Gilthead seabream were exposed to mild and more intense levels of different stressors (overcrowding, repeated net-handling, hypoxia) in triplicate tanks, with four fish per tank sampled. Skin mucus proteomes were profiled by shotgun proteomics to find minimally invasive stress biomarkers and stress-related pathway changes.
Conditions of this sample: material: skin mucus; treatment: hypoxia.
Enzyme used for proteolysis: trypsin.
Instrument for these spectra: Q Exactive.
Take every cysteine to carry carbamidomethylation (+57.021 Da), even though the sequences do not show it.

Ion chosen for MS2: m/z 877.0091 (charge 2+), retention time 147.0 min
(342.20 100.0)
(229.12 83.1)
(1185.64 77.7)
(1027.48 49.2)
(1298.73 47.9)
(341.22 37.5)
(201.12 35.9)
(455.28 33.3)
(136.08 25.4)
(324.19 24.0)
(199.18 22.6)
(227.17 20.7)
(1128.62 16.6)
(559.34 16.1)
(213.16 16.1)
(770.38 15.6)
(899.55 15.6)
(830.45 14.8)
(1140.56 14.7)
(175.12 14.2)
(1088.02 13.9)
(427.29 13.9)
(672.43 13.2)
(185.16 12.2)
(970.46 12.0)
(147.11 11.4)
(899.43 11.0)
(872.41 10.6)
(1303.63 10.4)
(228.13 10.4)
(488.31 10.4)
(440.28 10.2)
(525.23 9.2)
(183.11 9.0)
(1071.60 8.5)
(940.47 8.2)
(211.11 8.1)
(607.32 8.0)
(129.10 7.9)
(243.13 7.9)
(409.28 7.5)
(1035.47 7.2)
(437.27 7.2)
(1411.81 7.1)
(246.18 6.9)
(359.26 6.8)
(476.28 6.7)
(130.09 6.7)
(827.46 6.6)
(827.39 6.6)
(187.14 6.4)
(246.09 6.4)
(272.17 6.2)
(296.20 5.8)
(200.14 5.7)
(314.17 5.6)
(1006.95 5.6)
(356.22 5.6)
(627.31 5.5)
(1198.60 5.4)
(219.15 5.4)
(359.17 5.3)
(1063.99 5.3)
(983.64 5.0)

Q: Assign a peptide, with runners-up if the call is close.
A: EVLILGGGDGGILAELVK
Confidence: 0.99
Runners-up: n/a

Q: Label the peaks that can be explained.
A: 129.10 -> y1-H2O | 130.09 -> y1-NH3 | 147.11 -> y1 | 185.16 -> internal VL-CO | 199.18 -> internal LI-CO | 201.12 -> a2 | 211.11 -> b2-H2O | 213.16 -> internal VL | 227.17 -> internal LI | 228.13 -> internal LGG | 229.12 -> b2 | 243.13 -> internal EL | 246.18 -> y2 | 314.17 -> internal LAE | 324.19 -> b3-H2O | 341.22 -> internal ILGG | 342.20 -> b3 | 359.26 -> y3 | 427.29 -> a4 | 437.27 -> b4-H2O | 455.28 -> b4 | 488.31 -> y4 | 559.34 -> y5 | 672.43 -> y6 | 899.55 -> y9 | 1071.60 -> y11 | 1128.62 -> y12 | 1185.64 -> y13 | 1298.73 -> y14 | 1411.81 -> y15

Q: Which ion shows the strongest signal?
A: The identity of the m/z 342.20 peak is b3: the first 3 residues (EVL), charge 1+.